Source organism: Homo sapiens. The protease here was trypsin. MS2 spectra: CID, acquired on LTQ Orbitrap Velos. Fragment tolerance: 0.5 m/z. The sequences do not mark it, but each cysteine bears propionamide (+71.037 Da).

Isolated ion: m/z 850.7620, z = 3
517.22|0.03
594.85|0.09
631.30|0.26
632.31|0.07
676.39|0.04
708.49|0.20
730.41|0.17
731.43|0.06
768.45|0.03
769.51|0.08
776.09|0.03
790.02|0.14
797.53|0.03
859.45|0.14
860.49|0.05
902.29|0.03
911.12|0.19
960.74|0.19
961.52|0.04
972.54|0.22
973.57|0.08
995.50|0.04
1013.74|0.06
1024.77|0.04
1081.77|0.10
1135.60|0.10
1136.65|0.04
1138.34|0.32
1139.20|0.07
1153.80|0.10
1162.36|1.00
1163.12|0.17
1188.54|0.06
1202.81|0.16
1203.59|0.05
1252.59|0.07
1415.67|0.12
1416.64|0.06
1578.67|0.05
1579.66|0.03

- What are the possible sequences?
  {"NIPTVNENLE[+14.0157]NYYLEVNQLEK": "85%"}

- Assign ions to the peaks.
  y4 517.22, y5 631.30, y6 730.41, y7 859.45, y8 972.54, y9 1135.60, y16^2 1013.74, y19^2 1162.36, b7 768.45, b9 995.50, b11 1252.59, b12 1415.67, b12^2 708.49, b13 1578.67, b13^2 790.02, b15^2 911.12, b16^2 960.74, b18^2 1081.77, b19^2 1138.34, b20^2 1202.81, y12-H2O^2 769.51, y5+i 632.31, y6+i 731.43, y7+i 860.49, y8+i 973.57, y9+i 1136.65, b12+i 1416.64, b13+i 1579.66

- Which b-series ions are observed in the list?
  b7, b9, b11, b12, b13, b15, b16, b18, b19 and b20.

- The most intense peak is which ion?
  The ion at m/z 1162.36 is y19^2, corresponding to the last 19 residues (PTVNENLENYYLEVNQLEK), charge 2+.